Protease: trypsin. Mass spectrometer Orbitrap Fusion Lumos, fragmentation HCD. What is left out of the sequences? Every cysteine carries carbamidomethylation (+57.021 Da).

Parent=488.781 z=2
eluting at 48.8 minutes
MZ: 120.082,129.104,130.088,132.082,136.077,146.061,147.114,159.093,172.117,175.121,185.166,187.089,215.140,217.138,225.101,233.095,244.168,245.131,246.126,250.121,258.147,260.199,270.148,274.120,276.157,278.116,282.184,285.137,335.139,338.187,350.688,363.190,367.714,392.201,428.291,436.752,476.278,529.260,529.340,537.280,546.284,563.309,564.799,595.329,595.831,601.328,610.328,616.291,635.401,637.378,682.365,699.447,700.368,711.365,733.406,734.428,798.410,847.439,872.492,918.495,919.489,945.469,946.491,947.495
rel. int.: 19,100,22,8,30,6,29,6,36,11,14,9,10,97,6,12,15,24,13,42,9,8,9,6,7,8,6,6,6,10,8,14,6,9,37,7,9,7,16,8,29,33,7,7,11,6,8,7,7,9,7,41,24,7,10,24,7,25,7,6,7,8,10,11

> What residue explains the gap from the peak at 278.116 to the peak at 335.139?
The residue mass of glycine (G) is 57.021, which matches the gap of 57.023.

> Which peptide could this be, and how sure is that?
NYGITPALK, 98%

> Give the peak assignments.
y1-18 = 129.104; y1-17 = 130.088; imm Y = 136.077; y1 = 147.114; a2 = 250.121; y2 = 260.199; TPA internal = 270.148; b2 = 278.116; PAL internal = 282.184; b3 = 335.139; y4 = 428.291; y5 = 529.340; y7 = 699.447
Probably co-isolated: MIKPFFHSLSEK, 3+, precursor 488.60. Ions: y2 = 276.157; y3 = 363.190; y4 = 476.278; y5 = 563.309; y6 = 700.368; y7 = 847.439